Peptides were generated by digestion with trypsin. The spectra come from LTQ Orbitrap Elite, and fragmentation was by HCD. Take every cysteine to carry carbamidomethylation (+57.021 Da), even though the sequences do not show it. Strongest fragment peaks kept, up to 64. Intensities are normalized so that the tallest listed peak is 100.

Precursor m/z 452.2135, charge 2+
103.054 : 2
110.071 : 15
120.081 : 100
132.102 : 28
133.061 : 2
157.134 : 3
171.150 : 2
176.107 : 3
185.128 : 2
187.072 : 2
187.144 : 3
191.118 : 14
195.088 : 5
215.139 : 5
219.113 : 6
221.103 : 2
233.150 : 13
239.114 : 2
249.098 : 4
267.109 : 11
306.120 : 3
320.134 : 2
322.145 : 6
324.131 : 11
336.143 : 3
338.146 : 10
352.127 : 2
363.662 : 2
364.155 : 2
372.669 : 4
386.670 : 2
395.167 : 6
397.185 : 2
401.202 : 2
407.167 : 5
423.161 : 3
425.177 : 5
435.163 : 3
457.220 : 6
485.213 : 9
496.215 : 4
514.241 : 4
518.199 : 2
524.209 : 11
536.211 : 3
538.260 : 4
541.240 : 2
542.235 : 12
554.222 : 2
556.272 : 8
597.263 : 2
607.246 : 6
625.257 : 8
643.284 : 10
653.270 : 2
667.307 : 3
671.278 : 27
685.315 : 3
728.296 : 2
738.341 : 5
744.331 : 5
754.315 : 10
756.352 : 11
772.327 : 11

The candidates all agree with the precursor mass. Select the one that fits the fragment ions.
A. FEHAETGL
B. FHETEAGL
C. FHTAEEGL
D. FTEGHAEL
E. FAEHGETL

Option E.

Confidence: firm, 99%
Ion assignments: 110.071 [imm(H)] | 120.081 [imm(F)] | 132.102 [y1] | 187.072 [internal GE] | 191.118 [a2] | 195.088 [internal HG] | 215.139 [y2-H2O] | 219.113 [b2] | 233.150 [y2] | 239.114 [internal EH-CO] | 249.098 [internal EH-H2O] | 267.109 [internal EH] | 306.120 [internal EHG-H2O] | 320.134 [internal AEH-H2O] | 324.131 [internal EHG] | 336.143 [b6(2+)] | 338.146 [internal AEH] | 386.670 [b7(2+)] | 395.167 [internal AEHG] | 401.202 [y4-H2O] | 425.177 [internal HGET] | 457.220 [a4] | 485.213 [b4] | 514.241 [a5] | 538.260 [y5-H2O] | 542.235 [b5] | 556.272 [y5] | 643.284 [a6] | 653.270 [b6-H2O] | 667.307 [y6-H2O] | 671.278 [b6] | 685.315 [y6] | 738.341 [y7-H2O] | 744.331 [a7] | 754.315 [b7-H2O] | 756.352 [y7] | 772.327 [b7]